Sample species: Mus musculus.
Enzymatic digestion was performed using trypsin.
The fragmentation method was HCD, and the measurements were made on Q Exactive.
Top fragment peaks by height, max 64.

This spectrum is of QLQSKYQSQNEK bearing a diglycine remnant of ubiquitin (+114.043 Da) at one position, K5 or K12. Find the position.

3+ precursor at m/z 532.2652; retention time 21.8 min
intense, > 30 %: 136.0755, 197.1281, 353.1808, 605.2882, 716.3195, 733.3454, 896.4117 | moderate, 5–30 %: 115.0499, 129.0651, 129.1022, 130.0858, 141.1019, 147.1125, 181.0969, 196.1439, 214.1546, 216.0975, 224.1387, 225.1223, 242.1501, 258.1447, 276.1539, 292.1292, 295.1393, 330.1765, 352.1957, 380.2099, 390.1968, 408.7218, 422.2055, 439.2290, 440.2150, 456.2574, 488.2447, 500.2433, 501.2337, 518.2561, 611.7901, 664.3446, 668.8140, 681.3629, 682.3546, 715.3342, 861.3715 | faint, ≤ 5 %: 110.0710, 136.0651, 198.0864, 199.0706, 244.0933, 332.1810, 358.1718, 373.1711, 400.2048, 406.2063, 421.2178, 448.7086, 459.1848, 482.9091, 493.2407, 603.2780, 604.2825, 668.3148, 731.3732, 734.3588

For y5 at 605.2882, y6 at 733.3454 and y7 at 896.4117, K5 gives a match and placement on K12 gives none. With the modification at K5, the peptide reads QLQSK[GG]YQSQNEK.

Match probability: 99%
What each peak is: 147.1125 y1 +K | 276.1539 y2 +E | 390.1968 y3 +N | 518.2561 y4 +Q | 605.2882 y5 +S | 733.3454 y6 +Q | 896.4117 y7 +Y | 448.7086 y7^2+ | 242.1501 b2 +QL | 129.1022 y1-H2O | 130.0858 y1-NH3 | 258.1447 y2-H2O | 373.1711 y3-NH3 | 500.2433 y4-H2O | 501.2337 y4-NH3 | 715.3342 y6-H2O | 716.3195 y6-NH3 | 358.1718 y6-H2O^2+ | 604.2825 y9-H2O^2+ | 668.3148 y10-H2O^2+ | 668.8140 y10-NH3^2+ | 224.1387 b2-H2O | 225.1223 b2-NH3 | 352.1957 b3-H2O | 353.1808 b3-NH3 | 439.2290 b4-H2O | 440.2150 b4-NH3 | 681.3629 b5-H2O | 682.3546 b5-NH3 | 214.1546 a2 | 198.0864 int QS-H2O | 216.0975 int QS | 244.0933 int NE | 292.1292 int YQ | 330.1765 int SK[GG] | 406.2063 int K[GG]Y | 459.1848 int SQNE | 493.2407 int SK[GG]Y | 136.0755 imm. Y